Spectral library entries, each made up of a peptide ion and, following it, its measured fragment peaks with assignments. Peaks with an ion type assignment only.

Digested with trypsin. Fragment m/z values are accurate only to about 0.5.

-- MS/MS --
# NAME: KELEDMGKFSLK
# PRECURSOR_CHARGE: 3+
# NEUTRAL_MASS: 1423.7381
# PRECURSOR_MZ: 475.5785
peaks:
(86.10, 999) = imm(L/I)
(101.07, 551) = a1
(129.11, 502) = y1-H2O
(131.09, 344) = y2++
(147.12, 246) = y1
(258.12, 458) = b2
(271.14, 461) = y7+++
(371.22, 197) = b3
(528.26, 148) = y9++
(615.37, 161) = b5
(679.32, 246) = y6
(746.41, 98) = b6
(803.45, 443) = b7
Conf.: firm